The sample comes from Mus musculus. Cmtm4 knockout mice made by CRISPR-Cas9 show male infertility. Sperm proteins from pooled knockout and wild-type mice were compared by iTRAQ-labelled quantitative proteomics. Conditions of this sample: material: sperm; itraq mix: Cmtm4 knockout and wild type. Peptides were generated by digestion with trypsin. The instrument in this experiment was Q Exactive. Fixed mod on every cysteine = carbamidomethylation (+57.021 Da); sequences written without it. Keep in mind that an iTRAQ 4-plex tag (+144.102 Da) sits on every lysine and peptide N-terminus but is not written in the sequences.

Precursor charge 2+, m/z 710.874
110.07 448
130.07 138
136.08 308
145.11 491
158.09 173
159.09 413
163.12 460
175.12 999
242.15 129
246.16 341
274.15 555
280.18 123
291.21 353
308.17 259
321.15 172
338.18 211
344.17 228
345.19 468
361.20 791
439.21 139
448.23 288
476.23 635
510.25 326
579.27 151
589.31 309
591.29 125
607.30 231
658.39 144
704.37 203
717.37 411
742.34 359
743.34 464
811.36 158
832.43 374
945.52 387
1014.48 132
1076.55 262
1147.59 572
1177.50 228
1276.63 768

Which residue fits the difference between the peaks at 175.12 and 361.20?
Difference 186.08, in line with tryptophan (W) (residue mass 186.08).

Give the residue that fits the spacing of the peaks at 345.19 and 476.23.
Observed difference: 131.04. Matching residue: methionine (M). Residue mass: 131.04.

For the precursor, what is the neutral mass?
The m/z less the proton mass (1.00728), all multiplied by 2, is 1419.733 Da.

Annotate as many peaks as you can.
{"175.12": "y1", "361.20": "y2", "591.29": "y4", "704.37": "y5", "832.43": "y6", "945.52": "y7", "1076.55": "y8", "1147.59": "y9", "274.15": "b1", "345.19": "b2", "476.23": "b3", "589.31": "b4", "717.37": "b5", "158.09": "y1-NH3", "344.17": "y2-NH3", "246.16": "a1", "448.23": "a3", "242.15": "internal LQ", "159.09": "imm(W)", "145.11": "tag ion"}

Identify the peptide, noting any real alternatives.
- EAMLQITEWR 99%

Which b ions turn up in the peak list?
b1, b2, b3, b4 and b5.

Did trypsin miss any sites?
Count: 0.

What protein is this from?
Uncharacterized protein C2orf81 homolog (Q9DAQ4), residues 91 to 100.